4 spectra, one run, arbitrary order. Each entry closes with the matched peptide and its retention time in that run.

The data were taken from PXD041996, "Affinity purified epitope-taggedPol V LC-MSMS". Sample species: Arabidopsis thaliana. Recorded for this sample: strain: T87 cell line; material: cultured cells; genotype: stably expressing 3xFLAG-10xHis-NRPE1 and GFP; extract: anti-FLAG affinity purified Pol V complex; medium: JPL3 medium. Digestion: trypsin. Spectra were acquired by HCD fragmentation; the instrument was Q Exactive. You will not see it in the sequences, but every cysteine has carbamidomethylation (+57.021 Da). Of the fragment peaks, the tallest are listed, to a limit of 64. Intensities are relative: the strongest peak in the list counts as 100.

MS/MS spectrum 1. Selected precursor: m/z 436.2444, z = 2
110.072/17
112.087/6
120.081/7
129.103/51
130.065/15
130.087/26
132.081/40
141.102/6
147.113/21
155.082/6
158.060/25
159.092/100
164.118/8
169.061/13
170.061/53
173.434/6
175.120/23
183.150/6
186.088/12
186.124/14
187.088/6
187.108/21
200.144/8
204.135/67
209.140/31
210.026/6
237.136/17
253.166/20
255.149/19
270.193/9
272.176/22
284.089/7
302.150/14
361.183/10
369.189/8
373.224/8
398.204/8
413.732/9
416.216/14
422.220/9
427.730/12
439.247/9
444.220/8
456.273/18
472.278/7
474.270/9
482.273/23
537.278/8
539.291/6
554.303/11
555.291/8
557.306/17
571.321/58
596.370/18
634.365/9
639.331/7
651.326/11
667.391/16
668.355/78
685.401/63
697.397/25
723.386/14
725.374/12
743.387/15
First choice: WLRPDGK, probability 98%
Annotated peaks:
- 147.113: y1
- 204.135: y2
- 416.216: y4
- 685.401: y6
- 456.273: b3
- 668.355: b5
- 725.374: b6
- 129.103: y1-H2O
- 130.087: y1-NH3
- 186.124: y2-H2O
- 187.108: y2-NH3
- 398.204: y4-H2O
- 554.303: y5-H2O
- 555.291: y5-NH3
- 667.391: y6-H2O
- 439.247: b3-NH3
- 651.326: b5-NH3
- 272.176: a2
- 427.730: precursor-NH3(2+)
- 270.193: internal LR
- 369.189: internal RPD
- 482.273: internal LRPD
- 112.087: imm R-NH3
- 159.092: imm W
Elution time: 10.3 minutes

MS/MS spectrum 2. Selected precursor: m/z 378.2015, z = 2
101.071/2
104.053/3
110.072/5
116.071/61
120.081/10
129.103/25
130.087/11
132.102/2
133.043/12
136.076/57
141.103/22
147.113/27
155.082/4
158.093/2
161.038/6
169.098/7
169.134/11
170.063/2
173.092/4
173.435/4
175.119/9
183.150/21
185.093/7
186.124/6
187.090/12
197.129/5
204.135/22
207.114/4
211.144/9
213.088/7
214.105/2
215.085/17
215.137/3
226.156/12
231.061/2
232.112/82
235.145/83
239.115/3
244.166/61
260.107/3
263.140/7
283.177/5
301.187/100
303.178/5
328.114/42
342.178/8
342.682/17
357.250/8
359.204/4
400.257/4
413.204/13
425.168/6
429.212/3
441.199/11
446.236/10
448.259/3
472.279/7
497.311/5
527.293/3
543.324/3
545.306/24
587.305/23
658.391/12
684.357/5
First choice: APDDLPK, probability 99%
Annotated peaks:
- 147.113: y1
- 244.166: y2
- 357.250: y3
- 472.279: y4
- 587.305: y5
- 684.357: y6
- 342.682: y6(2+)
- 169.098: b2
- 129.103: y1-H2O
- 130.087: y1-NH3
- 226.156: y2-H2O
- 141.103: a2
Elution time: 9.8 minutes

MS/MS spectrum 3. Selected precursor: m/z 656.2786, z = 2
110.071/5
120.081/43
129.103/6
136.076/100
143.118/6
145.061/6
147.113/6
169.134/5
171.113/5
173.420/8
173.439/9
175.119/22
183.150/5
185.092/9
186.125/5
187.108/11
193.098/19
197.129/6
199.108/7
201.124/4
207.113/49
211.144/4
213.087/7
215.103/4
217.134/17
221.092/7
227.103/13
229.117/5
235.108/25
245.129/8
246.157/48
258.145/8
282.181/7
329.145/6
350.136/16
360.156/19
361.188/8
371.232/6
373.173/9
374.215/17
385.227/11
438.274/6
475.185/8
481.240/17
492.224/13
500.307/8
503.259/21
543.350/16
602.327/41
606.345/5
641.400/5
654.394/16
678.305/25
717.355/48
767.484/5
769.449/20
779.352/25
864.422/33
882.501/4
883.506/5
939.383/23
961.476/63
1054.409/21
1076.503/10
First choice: SGLDCTWMDAR, probability 99%
Annotated peaks:
- 175.119: y1
- 246.157: y2
- 492.224: y4
- 678.305: y5
- 779.352: y6
- 939.383: y7
- 1054.409: y8
- 145.061: b2
- 258.145: b3
- 373.173: b4
Elution time: 23.9 minutes

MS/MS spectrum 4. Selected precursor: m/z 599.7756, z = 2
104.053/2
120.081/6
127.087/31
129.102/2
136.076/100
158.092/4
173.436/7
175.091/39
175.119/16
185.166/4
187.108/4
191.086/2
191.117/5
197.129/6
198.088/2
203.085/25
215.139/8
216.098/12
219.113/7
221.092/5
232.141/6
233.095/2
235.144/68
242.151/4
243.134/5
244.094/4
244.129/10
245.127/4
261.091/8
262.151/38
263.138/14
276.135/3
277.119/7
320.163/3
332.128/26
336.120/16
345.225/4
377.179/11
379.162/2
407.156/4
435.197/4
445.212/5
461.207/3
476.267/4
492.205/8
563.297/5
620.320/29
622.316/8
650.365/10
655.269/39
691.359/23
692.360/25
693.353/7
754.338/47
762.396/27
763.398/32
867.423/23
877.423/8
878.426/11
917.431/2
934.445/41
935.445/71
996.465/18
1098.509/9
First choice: AMEIVYDDSR, probability 99%
Annotated peaks:
- 175.119: y1
- 262.151: y2
- 377.179: y3
- 492.205: y4
- 655.269: y5
- 754.338: y6
- 867.423: y7
- 996.465: y8
- 203.085: b2
- 332.128: b3
- 445.212: b4
- 158.092: y1-NH3
- 245.127: y2-NH3
- 175.091: a2
- 215.139: internal EI-CO
- 233.095: internal ME-CO
- 243.134: internal EI
- 261.091: internal ME
- 104.053: imm M
- 136.076: imm Y
Apparently also in the isolation window: VYGDAAGSMLGR, charge 2, m/z 598.79; its peaks: y2 232.141, b2 263.138, b3 320.163, y3 345.225, y4 476.267, y5 563.297, y6 620.320, y7 691.359, y8 762.396, y9 877.423, y10 934.445
Elution time: 18.4 minutes